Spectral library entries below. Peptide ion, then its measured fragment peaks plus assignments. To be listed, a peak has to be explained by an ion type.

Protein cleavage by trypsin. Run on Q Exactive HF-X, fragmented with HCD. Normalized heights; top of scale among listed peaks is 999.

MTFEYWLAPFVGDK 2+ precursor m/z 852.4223
[104.055, 115] Imm-M
[120.082, 479] Imm-F
[129.104, 108] y1-H2O
[136.078, 121] Imm-Y
[147.115, 97] y1
[159.094, 56] Imm-W
[205.103, 114] a2
[215.088, 239] b2-H2O
[219.153, 79] internal FV-CO
[221.131, 61] internal TF-CO
[233.098, 182] b2
[245.130, 45] internal PF
[247.146, 51] internal FV
[249.126, 169] internal TF
[277.122, 345] internal FE
[319.164, 279] y3
[344.201, 64] internal PFV
[350.155, 105] internal YW
[362.157, 282] b3-H2O
[378.169, 165] internal TFE
[380.169, 91] b3
[418.237, 157] y4
[440.187, 154] internal FEY
[463.239, 77] internal YWL
[491.204, 50] b4-H2O
[509.211, 162] b4
[516.250, 107] internal PFVGD
[565.304, 63] y5
[662.359, 999] y6
[715.383, 66] y7-H2O
[733.398, 798] y7
[846.484, 480] y8
[858.362, 100] b6
[1032.565, 492] y9
[1195.623, 240] y10
[1324.668, 84] y11
Probability correct: 0.99

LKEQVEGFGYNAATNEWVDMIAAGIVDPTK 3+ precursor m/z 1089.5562
[120.083, 126] Imm-F
[129.104, 195] y1-H2O
[136.078, 96] Imm-Y
[147.115, 155] y1
[159.093, 220] Imm-W
[216.100, 68] internal TN
[242.190, 62] b2
[244.098, 72] internal NE
[248.164, 54] y2
[316.135, 52] internal EW
[345.147, 92] internal TNE
[345.217, 651] y3
[357.184, 65] internal EQV
[460.245, 333] y4
[485.278, 77] internal KEQV
[559.319, 161] y5
[598.368, 160] b5
[668.839, 57] b12(2+)
[672.411, 83] y6
[727.406, 173] b6
[729.423, 650] y7
[800.464, 521] y8
[871.499, 999] y9
[876.425, 267] b16(2+)
[913.485, 66] b8-H2O
[931.505, 147] b8
[969.468, 89] b17(2+)
[984.585, 399] y10
[1019.011, 71] b18(2+)
[1068.004, 102] b19-NH3(2+)
[1076.529, 185] b19(2+)
[1115.631, 241] y11
[1133.567, 60] b10-H2O
[1151.601, 109] b10
[1230.656, 867] y12
[1329.727, 421] y13
[1336.675, 77] b12
[1407.716, 159] b13
[1515.802, 197] y14
Probability correct: 0.99